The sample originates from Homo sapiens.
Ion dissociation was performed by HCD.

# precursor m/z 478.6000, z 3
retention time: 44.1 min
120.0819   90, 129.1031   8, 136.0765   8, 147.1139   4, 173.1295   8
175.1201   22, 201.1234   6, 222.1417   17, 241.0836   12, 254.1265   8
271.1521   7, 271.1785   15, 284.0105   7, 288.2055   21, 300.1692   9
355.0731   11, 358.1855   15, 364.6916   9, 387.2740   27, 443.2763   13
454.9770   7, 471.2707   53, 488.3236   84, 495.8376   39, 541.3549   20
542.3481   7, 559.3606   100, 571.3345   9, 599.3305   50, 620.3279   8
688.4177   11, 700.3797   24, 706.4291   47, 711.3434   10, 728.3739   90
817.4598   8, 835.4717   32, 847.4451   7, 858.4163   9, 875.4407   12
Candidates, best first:
1) [+43.0058]-ARSLQEFATVLR, probability 90%
PTMs: carbamylation on the N-terminus | Elemental formula: C62H104N20O19 | Calculated monoisotopic mass: 1432.7787 Da | Precursor error: -0.3 ppm | Cleavages seen: 10 of 11 | Protein: Rho GTPase-activating protein 26 (ARHGAP26, Q9UNA1) | Order not fixed by the main ion series: A1-R2
Annotation:
imm(F)	120.0819
internal SL-CO	173.1295
y1	175.1201
internal SL	201.1234
b2-NH3	254.1265
b2	271.1521
y2-NH3	271.1785
y2	288.2055
b5++	300.1692
b3	358.1855
b6++	364.6916
y3	387.2740
a4	443.2763
b4	471.2707
y4	488.3236
y5-H2O	541.3549
y5	559.3606
a5	571.3345
b5	599.3305
y6-H2O	688.4177
a6	700.3797
y6	706.4291
b6-NH3	711.3434
b6	728.3739
y7-H2O	817.4598
y7	835.4717
a7	847.4451
b7-NH3	858.4163
b7	875.4407